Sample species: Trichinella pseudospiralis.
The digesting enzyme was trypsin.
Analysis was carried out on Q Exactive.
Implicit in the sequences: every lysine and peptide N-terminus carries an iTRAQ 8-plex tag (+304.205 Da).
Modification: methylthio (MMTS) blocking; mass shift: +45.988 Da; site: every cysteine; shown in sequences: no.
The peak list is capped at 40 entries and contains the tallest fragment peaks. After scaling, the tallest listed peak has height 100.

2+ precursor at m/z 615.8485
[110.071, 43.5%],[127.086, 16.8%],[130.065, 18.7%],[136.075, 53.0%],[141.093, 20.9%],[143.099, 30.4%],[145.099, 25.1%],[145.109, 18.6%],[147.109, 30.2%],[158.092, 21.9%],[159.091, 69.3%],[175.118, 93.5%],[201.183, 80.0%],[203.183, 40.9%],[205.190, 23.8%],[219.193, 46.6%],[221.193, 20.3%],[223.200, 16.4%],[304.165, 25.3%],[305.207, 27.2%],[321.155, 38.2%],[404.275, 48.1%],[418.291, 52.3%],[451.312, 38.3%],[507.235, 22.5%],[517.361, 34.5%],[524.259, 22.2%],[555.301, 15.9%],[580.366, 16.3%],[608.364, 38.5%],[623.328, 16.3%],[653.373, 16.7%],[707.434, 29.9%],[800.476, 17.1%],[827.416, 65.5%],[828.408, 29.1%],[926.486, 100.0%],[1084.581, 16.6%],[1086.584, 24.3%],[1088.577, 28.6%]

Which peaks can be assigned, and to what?
175.118: y1
524.259: y3
623.328: y4
827.416: y6
404.275: b1
608.364: b3
707.434: b4
158.092: y1-NH3
321.155: y2-NH3
507.235: y3-NH3
580.366: a3
304.165: internal GFV
136.075: Y immonium
159.091: W immonium

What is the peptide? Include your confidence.
VGFVWYR
Certainty: high
Next best: none in contention

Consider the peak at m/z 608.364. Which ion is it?
The annotation at m/z 608.364 is b3, which stands for the first 3 residues (VGF), charge 1+.

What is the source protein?
Abnormal cell migration protein 18-like fibronectin type I domain-containing protein (F42A8.1, A0A0V1FWG8), residues 52 to 58.